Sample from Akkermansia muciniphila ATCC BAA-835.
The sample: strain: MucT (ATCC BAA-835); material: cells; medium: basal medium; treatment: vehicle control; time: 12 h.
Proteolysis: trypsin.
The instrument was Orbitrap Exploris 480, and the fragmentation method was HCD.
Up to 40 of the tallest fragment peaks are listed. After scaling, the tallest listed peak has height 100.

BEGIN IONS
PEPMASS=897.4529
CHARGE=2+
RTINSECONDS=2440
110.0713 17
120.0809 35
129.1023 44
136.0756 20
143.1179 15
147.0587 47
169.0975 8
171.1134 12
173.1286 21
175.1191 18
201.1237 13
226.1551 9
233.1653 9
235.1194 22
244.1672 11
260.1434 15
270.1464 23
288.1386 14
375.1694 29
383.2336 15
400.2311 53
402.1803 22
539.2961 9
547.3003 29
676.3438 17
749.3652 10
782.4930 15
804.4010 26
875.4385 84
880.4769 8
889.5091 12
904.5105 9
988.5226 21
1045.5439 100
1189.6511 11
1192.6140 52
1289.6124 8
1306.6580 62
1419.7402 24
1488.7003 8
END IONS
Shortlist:
1) SIC[+71.0371]LNFGIAQEFPGAR (confidence 90%)
Modified residues: propionamide on C3
Elemental formula: C80H124N22O23S
Error: -1.0 ppm
Share of listed intensity explained: 69%
Cleavages seen: 12 of 15
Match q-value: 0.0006
Source protein: Glutamine--tRNA ligase (glnS, B2UNE7)
Residues whose order the peaks leave open: S1-I2, P13-A15
Fragment ions: 1045.5439 = y10, 875.4385 = y8, 1306.6580 = y12, 400.2311 = y4, 1192.6140 = y11, 120.0809 = immonium F, 375.1694 = b3, 547.3003 = y5, 804.4010 = y7, 1419.7402 = y13, 402.1803 = internal C[+71.0371]LN, 173.1286 = a2, 988.5226 = y9, 175.1191 = y1, 676.3438 = y6, 143.1179 = internal GI-CO, 260.1434 = internal IC[+71.0371]-CO, 288.1386 = internal IC[+71.0371], 201.1237 = b2, 171.1134 = internal GI, 749.3652 = b6